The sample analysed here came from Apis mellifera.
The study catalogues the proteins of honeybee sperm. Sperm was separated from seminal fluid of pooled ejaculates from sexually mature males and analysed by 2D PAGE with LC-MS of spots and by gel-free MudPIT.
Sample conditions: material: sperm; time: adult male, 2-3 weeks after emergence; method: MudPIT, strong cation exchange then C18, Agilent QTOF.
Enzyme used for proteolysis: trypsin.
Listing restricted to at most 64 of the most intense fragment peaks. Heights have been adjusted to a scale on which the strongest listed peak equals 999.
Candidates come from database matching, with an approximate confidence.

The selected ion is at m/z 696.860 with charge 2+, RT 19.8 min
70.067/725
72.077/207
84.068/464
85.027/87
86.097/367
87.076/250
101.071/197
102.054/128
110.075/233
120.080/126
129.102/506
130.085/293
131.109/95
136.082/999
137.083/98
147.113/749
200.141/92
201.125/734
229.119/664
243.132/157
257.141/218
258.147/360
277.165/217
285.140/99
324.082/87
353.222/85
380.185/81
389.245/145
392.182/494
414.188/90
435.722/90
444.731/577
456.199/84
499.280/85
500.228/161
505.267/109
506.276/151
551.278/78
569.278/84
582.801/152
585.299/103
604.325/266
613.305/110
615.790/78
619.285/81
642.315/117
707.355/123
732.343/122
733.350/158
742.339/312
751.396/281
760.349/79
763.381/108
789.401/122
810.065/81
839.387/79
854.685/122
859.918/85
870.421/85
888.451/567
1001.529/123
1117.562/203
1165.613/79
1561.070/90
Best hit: DLYIHFTNLEK (99%)
PTMs: none
Elemental formula: C65H97N15O19
Intensity explained: 53%
Cleavages seen: 8 of 10
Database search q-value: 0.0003
Protein match: Multiple inositol polyphosphate phosphatase 1 (100578307, A0A7M7G9X0)
Residues: 319-329
Protein's organism: Apis mellifera
Fragment matches:
147.113: y1
201.125: a2
229.119: b2
444.731: y7²⁺
888.451: y7
129.102: y1-H2O
392.182: b3
86.097: L/I immonium
258.147: y2-H2O
130.085: y1-NH3
751.396: y6
604.325: y5
1117.562: b9
500.228: int HFTN
243.132: int LE
582.801: y9²⁺
389.245: y3
102.054: E immonium
120.080: F immonium
1001.529: y8
789.401: b6
642.315: b5
505.267: b4
435.722: y7-H2O²⁺
870.421: y7-H2O